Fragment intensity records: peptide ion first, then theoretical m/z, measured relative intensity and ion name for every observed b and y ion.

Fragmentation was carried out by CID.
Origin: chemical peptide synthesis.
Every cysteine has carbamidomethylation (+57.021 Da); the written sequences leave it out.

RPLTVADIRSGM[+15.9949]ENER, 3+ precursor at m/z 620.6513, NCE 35
175.12   1% = y1 | 209.61   1% = y3 2+ | 254.16   1% = b2 | 274.13   1% = y4 2+ | 284.18   1% = b5 2+
304.16   1% = y2 | 319.70   1% = b6 2+ | 367.25   1% = b3 | 376.16   1% = y6 2+ | 377.22   1% = b7 2+
418.20   1% = y3 | 419.67   1% = y7 2+ | 468.29   1% = b4 | 497.72   1% = y8 2+ | 511.81   1% = b9 2+
547.25   1% = y4 | 554.26   100% = y9 2+ | 567.36   4% = b5 | 583.84   2% = b11 2+ | 611.78   24% = y10 2+
638.40   1% = b6 | 647.30   1% = y11 2+ | 657.35   1% = b12 2+ | 694.28   1% = y5 | 696.83   1% = y12 2+
721.87   2% = b13 2+ | 747.35   1% = y13 2+ | 751.30   1% = y6 | 753.43   55% = b7 | 778.90   1% = b14 2+
803.90   1% = y14 2+ | 838.34   1% = y7 | 843.42   3% = b15 2+ | 852.42   5% = y15 2+ | 866.51   1% = b8
994.44   1% = y8 | 1022.61   1% = b9 | 1107.52   1% = y9 | 1109.64   1% = b10 | 1166.66   1% = b11
1293.59   1% = y11 | 1392.65   1% = y12

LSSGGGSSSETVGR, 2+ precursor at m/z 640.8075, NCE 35
201.12   4% = b2 | 232.14   31% = y2 | 288.16   2% = b3 | 331.21   19% = y3 | 345.18   4% = b4
368.19   1% = y7 2+ | 402.20   4% = b5 | 411.70   1% = y8 2+ | 432.26   45% = y4 | 440.21   2% = y9 2+
459.22   4% = b6 | 468.72   10% = y10 2+ | 497.23   15% = y11 2+ | 540.75   100% = y12 2+ | 546.25   6% = b7
561.30   32% = y5 | 584.27   73% = y13 2+ | 633.28   4% = b8 | 648.33   57% = y6 | 720.32   3% = b9
735.36   91% = y7 | 822.40   58% = y8 | 849.36   13% = b10 | 879.42   77% = y9 | 936.44   68% = y10
950.41   5% = b11 | 993.46   79% = y11 | 1049.47   12% = b12 | 1080.49   58% = y12 | 1106.50   3% = b13
1167.52   11% = y13

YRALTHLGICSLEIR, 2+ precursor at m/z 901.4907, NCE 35
288.20   47% = y2 | 320.17   9% = b2 | 391.21   4% = b3 | 417.25   4% = y3 | 428.25   4% = b7 2+
456.76   7% = b8 2+ | 474.25   1% = y8 2+ | 504.29   5% = b4 | 513.30   6% = b9 2+ | 530.33   4% = y4
593.31   7% = b10 2+ | 599.32   9% = y10 2+ | 605.34   8% = b5 | 617.36   8% = y5 | 636.83   4% = b11 2+
649.85   2% = y11 2+ | 693.37   6% = b12 2+ | 706.39   3% = y12 2+ | 741.91   7% = y13 2+ | 742.40   21% = b6
757.89   47% = b13 2+ | 777.39   17% = y6 | 814.43   21% = b14 2+ | 819.96   5% = y14 2+ | 855.48   55% = b7
890.48   9% = y7 | 912.51   8% = b8 | 947.50   63% = y8 | 1025.59   15% = b9 | 1060.58   35% = y9
1185.62   2% = b10 | 1197.64   30% = y10 | 1272.65   2% = b11 | 1298.69   19% = y11 | 1385.74   7% = b12
1411.77   9% = y12 | 1482.81   27% = y13 | 1514.78   100% = b13 | 1627.86   18% = b14

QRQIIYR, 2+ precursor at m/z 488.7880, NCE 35
175.12   77% = y1 | 263.66   1% = b4 2+ | 285.17   22% = b2 | 320.20   5% = b5 2+ | 338.18   60% = y2
413.23   11% = b3 | 424.76   30% = y6 2+ | 451.27   65% = y3 | 526.31   29% = b4 | 564.35   38% = y4
639.39   83% = b5 | 692.41   90% = y5 | 802.46   100% = b6 | 848.51   10% = y6

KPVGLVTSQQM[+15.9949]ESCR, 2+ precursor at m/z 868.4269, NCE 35
325.22   20% = b3 | 335.15   3% = y2 | 348.23   3% = b7 2+ | 382.24   3% = b4 | 422.18   26% = y3
455.77   4% = b9 2+ | 477.69   7% = y7 2+ | 495.33   30% = b5 | 521.21   4% = y8 2+ | 551.22   12% = y4
593.32   9% = b11 2+ | 594.40   46% = b6 | 621.27   4% = y10 2+ | 657.84   4% = b12 2+ | 695.45   24% = b7
698.26   14% = y5 | 701.36   4% = b13 2+ | 706.32   2% = y12 2+ | 755.85   11% = y13 2+ | 781.37   15% = b14 2+
782.48   31% = b8 | 804.38   100% = y14 2+ | 826.32   39% = y6 | 910.54   18% = b9 | 954.38   14% = y7
1038.59   9% = b10 | 1041.41   32% = y8 | 1142.46   95% = y9 | 1185.63   3% = b11 | 1241.52   41% = y10
1314.67   15% = b12 | 1354.61   13% = y11 | 1401.70   6% = b13 | 1411.63   51% = y12 | 1510.70   11% = y13
1561.73   39% = b14 | 1607.75   15% = y14

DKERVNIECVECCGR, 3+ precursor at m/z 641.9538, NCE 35
187.09   2% = b3 2+ | 232.14   10% = y2 | 244.13   5% = b2 | 265.14   1% = b4 2+ | 276.60   3% = y4 2+
341.13   5% = y5 2+ | 371.70   11% = b6 2+ | 373.17   6% = b3 | 390.66   5% = y6 2+ | 392.17   14% = y3
428.24   15% = b7 2+ | 470.68   21% = y7 2+ | 492.76   24% = b8 2+ | 529.27   12% = b4 | 535.20   9% = y8 2+
552.20   60% = y4 | 572.77   20% = b9 2+ | 591.74   12% = y9 2+ | 622.31   55% = b10 2+ | 628.34   21% = b5
648.76   3% = y10 2+ | 681.24   100% = y5 | 686.83   20% = b11 2+ | 698.29   4% = y11 2+ | 742.38   12% = b6
766.85   6% = b12 2+ | 776.34   18% = y12 2+ | 780.31   49% = y6 | 840.87   37% = y13 2+ | 846.86   5% = b13 2+
855.47   21% = b7 | 875.37   6% = b14 2+ | 940.34   52% = y7 | 984.51   20% = b8 | 1069.39   15% = y8
1144.54   2% = b9 | 1182.47   1% = y9 | 1243.61   2% = b10 | 1296.51   1% = y10 | 1372.65   1% = b11

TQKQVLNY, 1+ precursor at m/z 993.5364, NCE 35
296.12   2% = y2 | 358.21   8% = b3 | 409.21   3% = y3 | 486.27   42% = b4 | 508.28   2% = y4
585.34   56% = b5 | 636.34   17% = y5 | 698.42   100% = b6 | 764.43   58% = y6 | 812.46   83% = b7
892.49   1% = y7